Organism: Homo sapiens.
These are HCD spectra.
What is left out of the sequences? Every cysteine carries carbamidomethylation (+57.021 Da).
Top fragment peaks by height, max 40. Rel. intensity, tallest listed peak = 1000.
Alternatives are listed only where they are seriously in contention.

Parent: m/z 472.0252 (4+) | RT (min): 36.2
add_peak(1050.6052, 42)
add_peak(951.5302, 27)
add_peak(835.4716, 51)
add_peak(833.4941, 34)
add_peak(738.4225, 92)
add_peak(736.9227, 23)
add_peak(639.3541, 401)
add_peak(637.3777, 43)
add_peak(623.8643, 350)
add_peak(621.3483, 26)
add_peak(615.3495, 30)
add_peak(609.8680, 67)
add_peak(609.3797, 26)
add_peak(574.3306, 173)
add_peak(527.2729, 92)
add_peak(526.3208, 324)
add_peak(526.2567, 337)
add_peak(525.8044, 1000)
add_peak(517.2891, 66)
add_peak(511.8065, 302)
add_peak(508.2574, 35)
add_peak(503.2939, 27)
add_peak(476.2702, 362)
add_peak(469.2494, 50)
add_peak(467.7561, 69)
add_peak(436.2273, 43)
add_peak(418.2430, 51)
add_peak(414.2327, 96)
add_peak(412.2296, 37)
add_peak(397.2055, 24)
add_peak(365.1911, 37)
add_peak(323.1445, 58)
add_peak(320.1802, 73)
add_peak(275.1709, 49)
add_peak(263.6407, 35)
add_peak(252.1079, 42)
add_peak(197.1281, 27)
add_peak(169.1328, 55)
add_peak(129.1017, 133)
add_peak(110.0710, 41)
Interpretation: KGLDPARVNVPVIGGHAGK - 99%
Chemical formula: C83H141N27O23; Calculated mass: 1884.0694 Da; Precursor mass error: +1.2 ppm; Explained intensity: 72%; Protein match: Malate dehydrogenase, mitochondrial (MDH2, P40926); Location: 185-203; Measured neutral mass: 1884.072 Da; Order not fixed by the main ion series: K1-D4, P5-R7, V8-N9, A17-K19
Peak assignments: imm H at 110.0710 | y1-H2O at 129.1017 | VP-CO internal at 169.1328 | VP internal at 197.1281 | GGH internal at 252.1079 | y6++ at 263.6407 | y3 at 275.1709 | y7++ at 320.1802 | GGHA internal at 323.1445 | IGGH internal at 365.1911 | b4-NH3 at 397.2055 | y4 at 412.2296 | b4 at 414.2327 | y9++ at 418.2430 | b9-NH3++ at 467.7561 | y5 at 469.2494 | b9++ at 476.2702 | b10-NH3++ at 517.2891 | b10++ at 525.8044 | b11++ at 574.3306 | b12-NH3++ at 615.3495 | b12++ at 623.8643 | PARVNV internal at 637.3777 | y7 at 639.3541 | b7 at 738.4225 | y9 at 835.4716 | b9 at 951.5302 | b10 at 1050.6052